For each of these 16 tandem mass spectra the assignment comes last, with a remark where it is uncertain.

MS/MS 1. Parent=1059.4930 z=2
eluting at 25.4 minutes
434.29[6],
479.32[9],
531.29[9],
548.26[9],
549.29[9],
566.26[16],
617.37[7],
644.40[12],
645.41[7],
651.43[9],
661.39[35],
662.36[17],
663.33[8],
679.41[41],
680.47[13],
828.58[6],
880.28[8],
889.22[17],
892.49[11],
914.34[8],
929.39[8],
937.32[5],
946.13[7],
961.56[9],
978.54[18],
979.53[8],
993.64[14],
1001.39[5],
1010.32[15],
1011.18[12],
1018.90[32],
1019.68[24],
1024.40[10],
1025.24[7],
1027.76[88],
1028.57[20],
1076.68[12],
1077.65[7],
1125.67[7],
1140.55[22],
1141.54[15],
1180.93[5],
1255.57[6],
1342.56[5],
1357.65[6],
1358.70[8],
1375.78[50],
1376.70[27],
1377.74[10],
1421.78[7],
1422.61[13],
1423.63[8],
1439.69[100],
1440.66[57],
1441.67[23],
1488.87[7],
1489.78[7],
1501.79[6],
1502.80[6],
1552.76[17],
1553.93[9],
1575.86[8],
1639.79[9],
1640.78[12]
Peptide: NLNHSLPSDFTFQNM[Oxidation]NSK[Label:13C(6)15N(2)]
Certainty: 0.99
Modifications: oxidation on M15 and a heavy SILAC label on K18 | Chemical formula: C84[13C]6H136N24[15N]2O31S
Labelled peaks: b(4) 479.32 | b(5)-H2O 548.26 | b(5) 566.26 | y(5) 617.37 | a(6) 651.43 | b(6)-H2O 661.39 | b(6) 679.41 | b(6) iso1 680.47 | y(15)++ 889.22 | y(7) 892.49 | y(16)++ 946.13 | b(9)-NH3 961.56 | b(9) 978.54 | b(9) iso1 979.53 | y(8) or y(17)-H2O++ 993.64 | b(10) 1125.67 | y(9) 1140.55 | y(9) iso1 1141.54 | y(10) 1255.57 | y(11) 1342.56 | y(12)-H2O 1421.78 | y(12)-NH3 1422.61 | y(12)-NH3 iso1 1423.63 | y(12) 1439.69 | y(12) iso1 1440.66 | b(13) 1501.79 | b(13) iso1 1502.80 | y(13) 1552.76 | y(13) iso1 1553.93 | y(14) 1639.79

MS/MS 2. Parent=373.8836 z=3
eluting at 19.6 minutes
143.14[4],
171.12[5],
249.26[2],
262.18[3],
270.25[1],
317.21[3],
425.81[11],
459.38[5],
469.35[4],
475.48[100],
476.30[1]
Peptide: AVVIVDDR[Label:13C(6)15N(4)]GR[Label:13C(6)15N(4)]
Certainty: 0.80
Next best: something unlisted, 0.20
Labelled peaks: a(2) 143.14 | b(2) 171.12 | y(4)++ 262.18 | b(3) 270.25 | y(8)+++ 317.21 | y(7)++ 425.81 | b(9)-H2O++ 459.38 | y(8)++ 475.48

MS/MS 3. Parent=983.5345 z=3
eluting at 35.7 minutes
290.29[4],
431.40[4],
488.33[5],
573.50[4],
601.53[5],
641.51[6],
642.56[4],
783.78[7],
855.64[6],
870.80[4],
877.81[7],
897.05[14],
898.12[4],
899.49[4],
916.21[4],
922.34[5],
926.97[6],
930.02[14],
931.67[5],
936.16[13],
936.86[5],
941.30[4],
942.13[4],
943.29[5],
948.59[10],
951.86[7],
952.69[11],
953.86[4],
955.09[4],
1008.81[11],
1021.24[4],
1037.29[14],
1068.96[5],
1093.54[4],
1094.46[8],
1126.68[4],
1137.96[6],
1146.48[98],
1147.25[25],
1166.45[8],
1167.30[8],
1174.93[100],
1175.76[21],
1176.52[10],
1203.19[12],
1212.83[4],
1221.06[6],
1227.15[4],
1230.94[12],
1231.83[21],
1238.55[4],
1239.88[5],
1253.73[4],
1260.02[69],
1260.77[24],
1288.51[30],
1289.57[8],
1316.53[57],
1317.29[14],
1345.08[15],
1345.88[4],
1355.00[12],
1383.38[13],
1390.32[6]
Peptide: no confident match

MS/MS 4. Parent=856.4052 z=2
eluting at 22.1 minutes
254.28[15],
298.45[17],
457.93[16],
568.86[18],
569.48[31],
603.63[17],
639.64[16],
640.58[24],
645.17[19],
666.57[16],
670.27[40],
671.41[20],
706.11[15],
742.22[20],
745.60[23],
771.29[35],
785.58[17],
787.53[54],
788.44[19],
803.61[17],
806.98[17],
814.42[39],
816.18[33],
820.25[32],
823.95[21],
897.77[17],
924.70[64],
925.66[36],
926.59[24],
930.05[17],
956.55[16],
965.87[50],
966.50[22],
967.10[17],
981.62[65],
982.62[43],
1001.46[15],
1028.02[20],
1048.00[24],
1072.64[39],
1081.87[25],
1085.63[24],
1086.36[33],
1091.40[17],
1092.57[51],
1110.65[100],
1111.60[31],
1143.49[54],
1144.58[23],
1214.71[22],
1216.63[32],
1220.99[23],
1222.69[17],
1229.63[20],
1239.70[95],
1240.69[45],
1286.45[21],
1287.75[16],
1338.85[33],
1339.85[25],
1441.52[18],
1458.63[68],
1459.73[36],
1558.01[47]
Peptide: GNAMVEEGHFAAEDVK[Label:13C(6)15N(2)]
Certainty: 0.99
Modifications: a heavy SILAC label on K16 | Chemical formula: C66[13C]6H110N18[15N]2O26S
Labelled peaks: y(2) 254.28 | y(5) 569.48 | y(6) 640.58 | y(12)++ 670.27 | y(14)++ 771.29 | y(7) 787.53 | y(8) 924.70 | y(8) iso1 925.66 | y(9) 981.62 | y(9) iso1 982.62 | b(10) 1072.64 | y(10) 1110.65 | y(10) iso1 1111.60 | b(11) 1143.49 | b(11) iso1 1144.58 | b(12) 1214.71 | y(11)-NH3 1222.69 | y(11) 1239.70 | y(11) iso1 1240.69 | y(12) 1338.85 | y(12) iso1 1339.85 | b(14) 1458.63 | b(14) iso1 1459.73 | b(15) 1558.01

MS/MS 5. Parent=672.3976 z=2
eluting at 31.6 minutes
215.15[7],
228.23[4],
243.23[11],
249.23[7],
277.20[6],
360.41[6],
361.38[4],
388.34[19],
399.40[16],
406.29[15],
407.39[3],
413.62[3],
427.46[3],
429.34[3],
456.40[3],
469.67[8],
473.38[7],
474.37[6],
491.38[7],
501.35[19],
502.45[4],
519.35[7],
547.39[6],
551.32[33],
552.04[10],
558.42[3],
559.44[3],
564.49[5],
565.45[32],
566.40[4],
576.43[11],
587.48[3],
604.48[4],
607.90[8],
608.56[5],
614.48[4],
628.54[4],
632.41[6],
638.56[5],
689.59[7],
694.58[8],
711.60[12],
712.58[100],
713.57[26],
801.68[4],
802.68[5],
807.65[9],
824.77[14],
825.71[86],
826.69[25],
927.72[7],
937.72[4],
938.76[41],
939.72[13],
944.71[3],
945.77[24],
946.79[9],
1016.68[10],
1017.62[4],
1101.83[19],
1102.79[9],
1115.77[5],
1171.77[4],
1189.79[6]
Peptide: ELYLLFR[Label:13C(6)15N(4)]PFK[Label:13C(6)15N(2)]
Certainty: 0.99
Modifications: a heavy SILAC label on R7 and a heavy SILAC label on K10 | Chemical formula: C55[13C]12H100N8[15N]6O14
Labelled peaks: b(2) 243.23 | b(3)-H2O 388.34 | y(3) 399.40 | b(3) 406.29 | b(3) iso1 407.39 | a(4) 491.38 | b(4)-H2O 501.35 | b(4) 519.35 | y(4)-H2O 547.39 | y(8)++ 551.32 | y(4) 565.45 | y(4) iso1 566.40 | a(5) 604.48 | y(9)++ 607.90 | b(5)-H2O 614.48 | b(5) 632.41 | y(5)-H2O 694.58 | y(5) 712.58 | y(5) iso1 713.57 | y(6)-H2O 807.65 | y(6) 825.71 | y(6) iso1 826.69 | b(7)-H2O 927.72 | y(7) 938.76 | y(7) iso1 939.72 | b(7) 945.77 | b(7) iso1 946.79 | y(8) 1101.83 | y(8) iso1 1102.79 | b(9)-H2O 1171.77 | b(9) 1189.79

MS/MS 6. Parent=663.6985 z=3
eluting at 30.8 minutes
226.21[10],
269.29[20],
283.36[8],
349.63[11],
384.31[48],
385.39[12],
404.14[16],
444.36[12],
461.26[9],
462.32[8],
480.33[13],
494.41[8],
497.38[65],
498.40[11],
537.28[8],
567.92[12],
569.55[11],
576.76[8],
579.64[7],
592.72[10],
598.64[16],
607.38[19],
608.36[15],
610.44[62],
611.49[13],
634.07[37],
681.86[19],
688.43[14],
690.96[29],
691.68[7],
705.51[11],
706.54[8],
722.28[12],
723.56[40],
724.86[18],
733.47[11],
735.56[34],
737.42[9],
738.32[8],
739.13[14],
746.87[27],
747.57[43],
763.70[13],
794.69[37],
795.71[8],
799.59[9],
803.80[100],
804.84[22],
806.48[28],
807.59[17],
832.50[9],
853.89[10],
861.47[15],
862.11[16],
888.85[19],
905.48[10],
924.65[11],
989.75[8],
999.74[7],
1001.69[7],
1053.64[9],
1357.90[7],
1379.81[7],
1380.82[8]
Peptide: K[Label:13C(6)15N(2)]IEDLGAAMEEALILDNK[Label:13C(6)15N(2)]
Certainty: 0.99
Modifications: a heavy SILAC label on K1 and a heavy SILAC label on K18 | Chemical formula: C73[13C]12H145N17[15N]4O30S
Labelled peaks: y(2) 269.29 | y(3) 384.31 | y(3) iso1 385.39 | b(8)++ 404.14 | y(4)-NH3 480.33 | b(4) 494.41 | y(4) 497.38 | y(4) iso1 498.40 | y(10)++ 592.72 | b(11)++ 598.64 | b(5) 607.38 | y(5) 610.44 | y(5) iso1 611.49 | b(12)++ 634.07 | y(6)-H2O 705.51 | y(6) 723.56 | b(7) 735.56 | b(14)++ 746.87 | y(7) or b(15)-H2O++ 794.69 | b(15)++ 803.80 | b(13) 1379.81 | b(13) iso1 1380.82

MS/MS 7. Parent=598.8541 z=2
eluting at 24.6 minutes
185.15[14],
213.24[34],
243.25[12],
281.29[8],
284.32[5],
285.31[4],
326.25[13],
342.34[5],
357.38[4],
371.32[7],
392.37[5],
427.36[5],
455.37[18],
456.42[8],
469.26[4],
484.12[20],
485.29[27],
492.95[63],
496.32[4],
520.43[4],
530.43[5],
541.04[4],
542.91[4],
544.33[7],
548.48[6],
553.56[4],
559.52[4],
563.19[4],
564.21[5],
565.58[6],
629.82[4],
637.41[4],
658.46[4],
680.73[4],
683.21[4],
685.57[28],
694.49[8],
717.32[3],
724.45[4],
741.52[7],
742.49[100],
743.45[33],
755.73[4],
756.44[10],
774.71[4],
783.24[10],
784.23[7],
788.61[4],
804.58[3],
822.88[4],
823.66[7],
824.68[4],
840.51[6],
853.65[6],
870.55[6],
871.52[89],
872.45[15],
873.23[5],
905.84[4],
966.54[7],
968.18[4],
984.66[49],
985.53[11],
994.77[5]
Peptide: VLIEGSINSVR[Label:13C(6)15N(4)]
Certainty: 0.99
Modifications: a heavy SILAC label on R11 | Chemical formula: C45[13C]6H91N11[15N]4O17
Labelled peaks: y(1) 185.15 | b(2) 213.24 | y(2) 284.32 | b(3) 326.25 | y(3) 371.32 | a(4) 427.36 | b(4) 455.37 | y(4) 485.29 | y(9)++ 492.95 | y(6) 685.57 | b(7)-H2O 694.49 | y(7)-H2O 724.45 | y(7) 742.49 | y(7) iso1 743.45 | y(8) 871.52 | y(8) iso1 872.45 | y(9)-H2O 966.54 | y(9) 984.66 | y(9) iso1 985.53

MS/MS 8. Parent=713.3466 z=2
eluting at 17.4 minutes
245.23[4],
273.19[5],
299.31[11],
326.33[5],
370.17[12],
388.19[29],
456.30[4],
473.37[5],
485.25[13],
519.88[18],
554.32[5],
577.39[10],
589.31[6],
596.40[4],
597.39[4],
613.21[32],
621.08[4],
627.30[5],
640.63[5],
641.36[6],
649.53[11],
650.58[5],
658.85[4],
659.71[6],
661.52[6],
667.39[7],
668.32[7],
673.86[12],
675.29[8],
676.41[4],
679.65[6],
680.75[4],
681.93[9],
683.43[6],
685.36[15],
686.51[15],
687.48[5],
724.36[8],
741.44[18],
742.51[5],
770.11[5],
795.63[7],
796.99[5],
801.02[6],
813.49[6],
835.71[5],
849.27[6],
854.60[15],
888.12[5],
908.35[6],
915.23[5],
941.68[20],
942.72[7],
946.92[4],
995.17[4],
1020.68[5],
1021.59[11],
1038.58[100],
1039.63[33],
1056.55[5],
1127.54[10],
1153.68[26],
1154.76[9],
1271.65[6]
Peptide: SGGADPSLQQGEGSK[Label:13C(6)15N(2)]
Certainty: 0.99
Modifications: a heavy SILAC label on K15 | Chemical formula: C50[13C]6H92N16[15N]2O25
Labelled peaks: a(4) 245.23 | b(4) 273.19 | y(3) 299.31 | b(5)-H2O 370.17 | b(5) 388.19 | y(5) or b(6) 485.25 | y(10)++ 519.88 | b(7)-H2O 554.32 | y(11)++ 577.39 | y(6)-NH3 596.40 | y(6) 613.21 | y(13)++ 641.36 | b(8)-H2O 667.39 | b(8) 685.36 | y(7)-NH3 724.36 | y(7) 741.44 | y(7) iso1 742.51 | b(9) 813.49 | y(8) 854.60 | y(9) 941.68 | y(9) iso1 942.72 | y(10)-NH3 1021.59 | y(10) 1038.58 | y(10) iso1 1039.63 | b(12) 1127.54 | y(11) 1153.68 | y(11) iso1 1154.76 | b(14) 1271.65

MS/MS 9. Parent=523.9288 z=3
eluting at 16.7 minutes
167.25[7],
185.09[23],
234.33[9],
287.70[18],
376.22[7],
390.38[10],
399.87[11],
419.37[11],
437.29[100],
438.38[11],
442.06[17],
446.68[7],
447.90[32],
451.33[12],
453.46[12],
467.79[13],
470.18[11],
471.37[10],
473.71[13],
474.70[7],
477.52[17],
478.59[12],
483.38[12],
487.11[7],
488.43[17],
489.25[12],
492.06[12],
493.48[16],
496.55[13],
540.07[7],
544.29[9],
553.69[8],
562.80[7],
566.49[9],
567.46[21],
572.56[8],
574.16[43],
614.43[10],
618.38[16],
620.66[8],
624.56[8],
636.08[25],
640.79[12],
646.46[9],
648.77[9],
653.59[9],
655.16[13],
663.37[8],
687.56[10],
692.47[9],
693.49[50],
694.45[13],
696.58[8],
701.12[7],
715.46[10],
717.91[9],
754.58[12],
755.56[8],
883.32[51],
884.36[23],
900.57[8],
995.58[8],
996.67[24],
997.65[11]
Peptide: LDR[Label:13C(6)15N(4)]ETEELHHDR[Label:13C(6)15N(4)]
Certainty: 0.99
Modifications: a heavy SILAC label on R3 and a heavy SILAC label on R12 | Chemical formula: C51[13C]12H100N14[15N]8O24
Labelled peaks: y(1) 185.09 | y(4)++ 287.70 | y(3) 437.29 | y(3) iso1 438.38 | b(7)++ or y(10)-H2O+++ 442.06 | y(10)+++ 447.90 | y(7)++ 473.71 | b(9)++ 567.46 | y(4) 574.16 | b(10)++ 636.08 | b(11)++ 693.49 | b(7) 883.32 | b(7) iso1 884.36

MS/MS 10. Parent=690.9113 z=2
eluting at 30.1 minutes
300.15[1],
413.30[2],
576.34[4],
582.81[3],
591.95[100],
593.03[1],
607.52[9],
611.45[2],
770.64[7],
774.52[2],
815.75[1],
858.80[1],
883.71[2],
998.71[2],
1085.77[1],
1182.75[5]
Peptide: VVPSDLYPLVLR[Label:13C(6)15N(4)]
Certainty: 0.99
Modifications: a heavy SILAC label on R12 | Chemical formula: C59[13C]6H107N11[15N]4O17
Labelled peaks: y(10)-H2O++ 582.81 | y(10)++ 591.95 | y(5) 607.52 | b(6) 611.45 | y(6) 770.64 | b(7) 774.52 | y(7) 883.71 | y(8) 998.71 | y(9) 1085.77 | y(10) 1182.75

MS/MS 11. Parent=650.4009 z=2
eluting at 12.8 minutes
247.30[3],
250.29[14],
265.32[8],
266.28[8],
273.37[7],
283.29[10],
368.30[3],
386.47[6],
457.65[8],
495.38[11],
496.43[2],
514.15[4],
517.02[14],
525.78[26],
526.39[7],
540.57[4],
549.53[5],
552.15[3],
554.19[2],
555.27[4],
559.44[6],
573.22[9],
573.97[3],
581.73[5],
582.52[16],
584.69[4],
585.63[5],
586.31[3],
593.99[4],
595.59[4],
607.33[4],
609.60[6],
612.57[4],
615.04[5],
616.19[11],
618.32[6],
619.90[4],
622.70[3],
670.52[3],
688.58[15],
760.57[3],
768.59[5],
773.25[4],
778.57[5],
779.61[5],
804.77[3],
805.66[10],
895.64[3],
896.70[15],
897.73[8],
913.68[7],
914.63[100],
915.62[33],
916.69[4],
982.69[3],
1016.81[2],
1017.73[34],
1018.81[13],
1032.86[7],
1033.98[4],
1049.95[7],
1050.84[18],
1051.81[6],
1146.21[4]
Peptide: IK[Label:13C(6)15N(2)]K[Label:13C(6)15N(2)]PEGK[Label:13C(6)15N(2)]PDQK[Label:13C(6)15N(2)]
Certainty: 0.99
Modifications: a heavy SILAC label on K2, a heavy SILAC label on K3, a heavy SILAC label on K7 and a heavy SILAC label on K11 | Chemical formula: C32[13C]24H98N8[15N]8O17
Labelled peaks: b(2) 250.29 | y(2)-H2O 265.32 | y(2) 283.29 | b(3) 386.47 | y(4) 495.38 | y(4) iso1 496.43 | y(9)-H2O++ 517.02 | y(9)++ 525.78 | y(10)++ 593.99 | b(5) 612.57 | y(6)-H2O 670.52 | y(6) 688.58 | b(7) 805.66 | y(8) 914.63 | y(8) iso1 915.62 | b(9) 1017.73 | b(9) iso1 1018.81 | y(9) 1050.84 | y(9) iso1 1051.81

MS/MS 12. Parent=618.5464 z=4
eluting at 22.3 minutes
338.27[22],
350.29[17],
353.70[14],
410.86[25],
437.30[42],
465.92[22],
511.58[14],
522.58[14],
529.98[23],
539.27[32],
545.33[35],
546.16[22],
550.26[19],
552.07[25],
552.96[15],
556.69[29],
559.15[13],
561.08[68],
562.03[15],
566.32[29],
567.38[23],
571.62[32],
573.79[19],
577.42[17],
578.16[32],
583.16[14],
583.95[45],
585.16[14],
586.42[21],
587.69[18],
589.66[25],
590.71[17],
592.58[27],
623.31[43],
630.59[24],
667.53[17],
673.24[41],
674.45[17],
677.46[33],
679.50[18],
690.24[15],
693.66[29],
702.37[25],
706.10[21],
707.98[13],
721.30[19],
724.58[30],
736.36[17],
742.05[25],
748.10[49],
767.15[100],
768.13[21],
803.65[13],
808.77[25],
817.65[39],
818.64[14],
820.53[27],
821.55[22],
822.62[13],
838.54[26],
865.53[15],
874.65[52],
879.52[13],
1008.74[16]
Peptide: VLHEAEGH[Carbamidomethyl]IVTC[Carbamidomethyl]ETNTGEVYR
Certainty: 0.65
Next best: VLHEAE[Carbamidomethyl]GHIVTC[Carbamidomethyl]ETNTGEVYR, 0.15; something unlisted, 0.20
The peaks do not settle the modification site.
Labelled peaks, assuming the first: y(2) 338.27 | b(3) 350.29 | y(3) 437.30 | b(8)++ 465.92 | b(14)+++ 545.33 | b(5) 550.26 | y(4) 566.32 | b(10)++ 571.62 | y(5) 623.31 | y(6) 724.58 | b(7) 736.36 | b(13)++ 767.15 | b(14)++ 817.65 | y(7) 838.54 | b(15)++ 874.65

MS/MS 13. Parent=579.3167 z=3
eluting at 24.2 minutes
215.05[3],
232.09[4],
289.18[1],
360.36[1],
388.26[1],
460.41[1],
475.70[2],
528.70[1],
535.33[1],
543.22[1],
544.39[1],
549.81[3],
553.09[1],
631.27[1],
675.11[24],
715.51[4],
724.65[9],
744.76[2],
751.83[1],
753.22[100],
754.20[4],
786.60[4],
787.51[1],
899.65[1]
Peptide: AC[Carbamidomethyl]GVSR[Label:13C(6)15N(4)]PVIAC[Carbamidomethyl]SVTIK[Label:13C(6)15N(2)]
Certainty: 0.90
Modifications: carbamidomethylation on C2, a heavy SILAC label on R6, carbamidomethylation on C11 and a heavy SILAC label on K16 | Chemical formula: C60[13C]12H128N16[15N]6O22S2
Labelled peaks: b(2) 232.09 | b(3) 289.18 | b(4) 388.26 | y(12)++ 675.11 | y(6) 715.51 | y(13)++ 724.65 | y(14)++ 753.22 | y(7) 786.60 | y(7) iso1 787.51 | y(8) 899.65

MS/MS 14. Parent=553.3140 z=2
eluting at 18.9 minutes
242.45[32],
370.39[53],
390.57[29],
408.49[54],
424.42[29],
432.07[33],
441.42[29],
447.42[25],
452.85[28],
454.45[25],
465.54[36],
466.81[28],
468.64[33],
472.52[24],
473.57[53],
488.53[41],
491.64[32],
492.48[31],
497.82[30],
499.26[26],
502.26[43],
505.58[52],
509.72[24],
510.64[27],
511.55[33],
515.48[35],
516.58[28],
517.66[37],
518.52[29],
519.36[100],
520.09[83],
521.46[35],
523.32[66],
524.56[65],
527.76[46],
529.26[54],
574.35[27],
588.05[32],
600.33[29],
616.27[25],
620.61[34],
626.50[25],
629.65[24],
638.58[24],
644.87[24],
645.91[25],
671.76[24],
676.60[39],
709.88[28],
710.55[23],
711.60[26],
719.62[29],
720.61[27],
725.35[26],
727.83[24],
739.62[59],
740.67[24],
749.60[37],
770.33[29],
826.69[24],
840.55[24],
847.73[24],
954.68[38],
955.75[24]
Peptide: AVVVVDDR[Label:13C(6)15N(4)]GR[Label:13C(6)15N(4)]
Certainty: 0.98
Modifications: a heavy SILAC label on R8 and a heavy SILAC label on R10 | Chemical formula: C33[13C]12H80N8[15N]8O15
Labelled peaks: y(2) or a(3) 242.45 | y(3) 408.49 | y(8)++ or b(5) 468.64 | y(4) 523.32 | y(5) 638.58 | y(6)-H2O 719.62

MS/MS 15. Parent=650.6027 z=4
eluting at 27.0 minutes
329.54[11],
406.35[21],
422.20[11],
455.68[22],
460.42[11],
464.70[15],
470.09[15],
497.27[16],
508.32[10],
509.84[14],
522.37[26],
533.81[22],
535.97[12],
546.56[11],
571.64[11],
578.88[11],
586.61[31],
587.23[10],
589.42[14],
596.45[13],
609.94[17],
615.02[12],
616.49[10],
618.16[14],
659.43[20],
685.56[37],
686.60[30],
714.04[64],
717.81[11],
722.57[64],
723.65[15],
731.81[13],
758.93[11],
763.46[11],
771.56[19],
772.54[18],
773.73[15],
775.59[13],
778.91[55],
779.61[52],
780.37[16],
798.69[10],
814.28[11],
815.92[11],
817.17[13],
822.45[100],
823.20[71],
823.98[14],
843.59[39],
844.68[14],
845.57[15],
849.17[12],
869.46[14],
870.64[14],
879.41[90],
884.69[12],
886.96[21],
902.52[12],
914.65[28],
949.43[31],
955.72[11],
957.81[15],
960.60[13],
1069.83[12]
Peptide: K[Label:13C(6)15N(2)]K[Label:13C(6)15N(2)]DALLSALSIQNYHLEC[Carbamidomethyl]NETK[Label:13C(6)15N(2)]
Certainty: 0.90
Modifications: a heavy SILAC label on K1, a heavy SILAC label on K2, carbamidomethylation on C18 and a heavy SILAC label on K22 | Chemical formula: C93[13C]18H183N25[15N]6O37S
Labelled peaks: b(10)++ 522.37 | b(11)++ 578.88 | y(14)+++ 586.61 | y(5) 659.43 | b(6) 685.56 | y(11)++ 722.57 | y(12)++ 778.91 | y(13)++ 822.45 | b(8) 843.59 | b(8) iso1 844.68 | y(14)++ 879.41 | y(15)++ 914.65

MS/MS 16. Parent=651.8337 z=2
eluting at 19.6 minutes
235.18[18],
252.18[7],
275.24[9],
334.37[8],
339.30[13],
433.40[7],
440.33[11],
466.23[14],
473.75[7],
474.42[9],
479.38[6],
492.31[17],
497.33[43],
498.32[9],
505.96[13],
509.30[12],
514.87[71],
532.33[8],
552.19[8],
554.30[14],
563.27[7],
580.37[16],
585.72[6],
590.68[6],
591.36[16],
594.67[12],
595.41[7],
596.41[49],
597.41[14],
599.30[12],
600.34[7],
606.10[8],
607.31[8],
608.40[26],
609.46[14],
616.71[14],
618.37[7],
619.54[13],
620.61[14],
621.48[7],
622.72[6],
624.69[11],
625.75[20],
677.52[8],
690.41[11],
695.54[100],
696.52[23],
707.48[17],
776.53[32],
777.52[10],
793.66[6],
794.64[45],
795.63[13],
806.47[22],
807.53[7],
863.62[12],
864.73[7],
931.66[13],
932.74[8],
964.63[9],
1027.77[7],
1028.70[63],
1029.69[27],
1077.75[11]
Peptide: NC[Carbamidomethyl]PHVVVGTPGR[Label:13C(6)15N(4)]
Certainty: 0.99
Modifications: carbamidomethylation on C2 and a heavy SILAC label on R12 | Chemical formula: C48[13C]6H89N15[15N]4O16S
Labelled peaks: b(2) 275.24 | y(3) 339.30 | y(4) 440.33 | y(5)-H2O 479.38 | b(4)-NH3 492.31 | y(5) 497.33 | y(5) iso1 498.32 | b(4) 509.30 | y(10)++ 514.87 | a(5) 580.37 | b(5)-NH3 591.36 | y(6) 596.41 | y(6) iso1 597.41 | b(5) 608.40 | y(7)-H2O 677.52 | b(6)-NH3 690.41 | y(7) 695.54 | y(7) iso1 696.52 | b(6) 707.48 | y(8) 794.64 | y(8) iso1 795.63 | b(7) 806.47 | b(7) iso1 807.53 | b(8) 863.62 | b(8) iso1 864.73 | y(9) 931.66 | y(9) iso1 932.74 | b(9) 964.63 | y(10) 1028.70 | y(10) iso1 1029.69

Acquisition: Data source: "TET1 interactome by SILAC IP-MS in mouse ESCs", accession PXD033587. Organism(s): Mus musculus. Conditions of this sample: material: embryonic stem cells; silac mix: empty vector IP (light) vs Tet1 FLAG IP (heavy). The digest was prepared with trypsin. These are CID spectra acquired on LTQ Orbitrap Velos. Fragment tolerance: 0.5 m/z.